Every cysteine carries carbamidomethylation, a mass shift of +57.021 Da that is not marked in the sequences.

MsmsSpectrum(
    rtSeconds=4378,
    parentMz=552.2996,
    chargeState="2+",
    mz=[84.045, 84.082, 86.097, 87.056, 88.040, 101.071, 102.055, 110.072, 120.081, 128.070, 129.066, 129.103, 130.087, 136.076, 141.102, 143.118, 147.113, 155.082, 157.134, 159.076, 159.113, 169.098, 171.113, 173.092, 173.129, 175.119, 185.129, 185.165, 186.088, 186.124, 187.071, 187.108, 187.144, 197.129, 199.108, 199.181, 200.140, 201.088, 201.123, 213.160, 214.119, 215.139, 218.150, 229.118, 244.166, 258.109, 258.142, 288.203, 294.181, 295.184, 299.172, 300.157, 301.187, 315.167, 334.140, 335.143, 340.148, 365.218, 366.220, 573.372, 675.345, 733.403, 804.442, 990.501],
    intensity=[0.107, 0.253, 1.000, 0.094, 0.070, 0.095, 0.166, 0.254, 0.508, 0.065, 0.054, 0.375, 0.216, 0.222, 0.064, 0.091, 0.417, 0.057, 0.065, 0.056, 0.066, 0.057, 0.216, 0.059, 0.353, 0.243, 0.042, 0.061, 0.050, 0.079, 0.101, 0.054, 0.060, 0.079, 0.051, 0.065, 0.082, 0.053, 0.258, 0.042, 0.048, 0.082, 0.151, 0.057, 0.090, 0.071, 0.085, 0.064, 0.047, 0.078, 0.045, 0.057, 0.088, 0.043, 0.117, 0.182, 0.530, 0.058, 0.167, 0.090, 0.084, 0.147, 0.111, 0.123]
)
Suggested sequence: LGEACSVVLR
Posterior probability: 99%
Modified residues: only the fixed ones
Chemical formula: C46H82N14O15S
Calculated monoisotopic mass: 1102.5805 Da
Matched intensity: 28%
Bond coverage: 7 of 9
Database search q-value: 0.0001
Source protein: T-complex protein 1 subunit beta (cct-2, P47207)
Location: 361-370
Precursor neutral mass: 1102.585 Da
Stretches of unproven order: S6-V8
Annotated peaks:
m/z 86.10: Imm-L/I
m/z 175.12: y1
m/z 171.11: b2
m/z 102.06: Imm-E
m/z 733.40: y6
m/z 990.50: y9
m/z 804.44: y7
m/z 84.05: Imm-E-H2O
m/z 143.12: a2
m/z 573.37: y5
m/z 258.11: internal-GEA
m/z 288.20: y2
m/z 300.16: b3

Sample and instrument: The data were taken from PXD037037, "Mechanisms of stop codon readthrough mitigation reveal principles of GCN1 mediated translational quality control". The study covers Caenorhabditis elegans and Homo sapiens. For digestion, trypsin was used. Fragmentation was carried out by HCD, with Q Exactive HF as the instrument.